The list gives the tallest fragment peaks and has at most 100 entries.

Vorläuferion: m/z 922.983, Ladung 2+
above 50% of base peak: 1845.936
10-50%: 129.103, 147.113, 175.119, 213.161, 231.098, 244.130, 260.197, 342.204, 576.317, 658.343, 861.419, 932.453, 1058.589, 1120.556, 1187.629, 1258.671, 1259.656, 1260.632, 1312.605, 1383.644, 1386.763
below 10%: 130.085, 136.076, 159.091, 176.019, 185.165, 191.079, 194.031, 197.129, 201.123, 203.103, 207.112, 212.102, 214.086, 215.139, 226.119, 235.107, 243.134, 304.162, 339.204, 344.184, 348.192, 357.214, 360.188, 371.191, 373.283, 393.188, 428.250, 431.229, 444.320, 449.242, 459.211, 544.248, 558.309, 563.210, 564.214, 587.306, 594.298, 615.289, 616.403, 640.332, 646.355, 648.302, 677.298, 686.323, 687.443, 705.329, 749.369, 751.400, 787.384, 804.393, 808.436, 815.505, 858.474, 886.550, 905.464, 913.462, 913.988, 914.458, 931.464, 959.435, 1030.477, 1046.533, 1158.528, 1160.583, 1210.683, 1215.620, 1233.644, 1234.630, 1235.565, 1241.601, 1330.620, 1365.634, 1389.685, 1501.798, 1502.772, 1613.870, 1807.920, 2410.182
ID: TELDKAEGDAGAATAALIK
Probability: 99%
Molecular formula: C78H133N21O30; Monoisotopic mass: 1843.9527 Da; Cleavages seen: 16 of 18; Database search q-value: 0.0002; Species: Streptomyces rimosus; Residues whose order the peaks leave open: T1-E2, G8-D9
What each peak is: 129.103 y1-H2O, 1258.671 y14, 231.098 b2, 1187.629 y13, 1058.589 y12, 1312.605 b14-H2O, 147.113 y1, 1383.644 b15-H2O, 1386.763 y15, 260.197 y2, 658.343 b6, 244.130 internal AAT, 787.384 b7, 1330.620 b14, 913.988 precursor-H2O(2+), 459.211 b4, 751.400 y16(2+), 226.119 internal AAT-H2O, 815.505 y9, 444.320 y4, 203.103 a2, 344.184 b3, 640.332 b6-H2O, 373.283 y3, 130.085 y1-NH3, 1158.528 b12, 357.214 internal LDK, 615.289 b13(2+), 959.435 b9, 1030.477 b10, 587.306 b5, 428.250 internal LDKA, 616.403 y6, 1501.798 y16, 687.443 y7, 544.248 b11(2+)

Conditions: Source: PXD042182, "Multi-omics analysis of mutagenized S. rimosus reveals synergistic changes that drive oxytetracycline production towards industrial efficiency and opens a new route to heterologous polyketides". The sample was sourced from Streptomyces rimosus subsp. rimosus. The peptides result from digestion with trypsin. The mass spectrometer used for acquisition was Q Exactive HF. Multiply charged fragments may be listed at their singly charged m/z, since the data were charge-deconvoluted.